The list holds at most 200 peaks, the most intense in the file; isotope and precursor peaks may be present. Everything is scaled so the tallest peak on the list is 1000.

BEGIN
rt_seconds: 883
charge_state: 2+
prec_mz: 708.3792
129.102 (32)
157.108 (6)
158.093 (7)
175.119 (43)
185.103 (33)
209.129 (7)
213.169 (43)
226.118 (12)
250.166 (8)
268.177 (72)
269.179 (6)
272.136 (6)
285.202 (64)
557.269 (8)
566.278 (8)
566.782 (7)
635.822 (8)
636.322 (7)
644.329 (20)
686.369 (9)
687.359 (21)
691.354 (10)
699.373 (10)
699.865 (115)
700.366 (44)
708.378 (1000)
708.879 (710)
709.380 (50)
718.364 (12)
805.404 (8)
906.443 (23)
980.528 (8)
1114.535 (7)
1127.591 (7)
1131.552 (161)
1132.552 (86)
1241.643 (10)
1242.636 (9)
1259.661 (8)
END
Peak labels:
157.11,y1-H2O+
158.09,y1-NH3+
175.12,y1+
226.12,int PQ
268.18,b2-NH3+
269.18,b2-NH3+ 13C
272.14,y2-NH3+
285.20,b2+
557.27,y11-H2O++
566.28,y11++
566.78,y11++ 13C
635.82,y12-NH3++
636.32,y12-NH3++ 13C
644.33,y12++
699.37,parent-H2O++
699.87,parent-NH3++
700.37,parent-NH3++ 13C
708.38,parent++
708.88,parent++ 13C
709.38,parent++ 13C2
718.36,y7+
805.40,y8+
906.44,y9+
980.53,b10+
1114.54,y11-NH3+
1127.59,b11+
1131.55,y11+
1132.55,y11+ 13C
1241.64,b12+
1242.64,b12+ 13C
Peptide candidates: {"KRPQTSPGAGFNR": 0.99}
Formula: C60H98N22O18 | Explained intensity: 94% | Cleavages seen: 8 of 12 | From protein: Uncharacterized protein (DPMN_034226, A0A9D4M8K8)

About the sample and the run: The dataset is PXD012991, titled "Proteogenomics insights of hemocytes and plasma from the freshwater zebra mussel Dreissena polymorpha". Organism(s): Dreissena polymorpha. Protein digestion was performed with trypsin. Acquisition instrument: Q Exactive.